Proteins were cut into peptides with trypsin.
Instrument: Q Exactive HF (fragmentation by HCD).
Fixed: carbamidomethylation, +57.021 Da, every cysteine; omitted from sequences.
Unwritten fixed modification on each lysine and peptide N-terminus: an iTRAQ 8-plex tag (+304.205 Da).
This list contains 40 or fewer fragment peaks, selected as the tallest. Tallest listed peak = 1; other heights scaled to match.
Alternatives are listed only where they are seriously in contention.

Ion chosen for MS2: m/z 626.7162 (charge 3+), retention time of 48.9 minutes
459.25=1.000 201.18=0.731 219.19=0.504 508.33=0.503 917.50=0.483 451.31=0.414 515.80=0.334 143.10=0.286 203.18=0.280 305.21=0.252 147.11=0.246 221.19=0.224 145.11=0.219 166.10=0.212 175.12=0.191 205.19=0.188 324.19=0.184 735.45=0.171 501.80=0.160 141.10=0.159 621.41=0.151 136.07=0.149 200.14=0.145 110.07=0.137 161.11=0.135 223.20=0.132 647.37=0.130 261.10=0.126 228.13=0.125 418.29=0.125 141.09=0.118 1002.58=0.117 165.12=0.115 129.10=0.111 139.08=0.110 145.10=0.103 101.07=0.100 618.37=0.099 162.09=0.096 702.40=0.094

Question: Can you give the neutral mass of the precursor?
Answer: Subtract 1.00728 from the m/z and multiply the result by 3: 1877.127 Da.

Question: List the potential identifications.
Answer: RADGVNILNLGK
ID confidence: 99%

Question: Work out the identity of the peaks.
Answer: {"305.21": "cleaved tag", "324.19": "b3++", "451.31": "y1", "459.25": "b6++", "508.33": "y2", "515.80": "b7++", "621.41": "y3", "647.37": "b3", "735.45": "y4", "917.50": "b6"}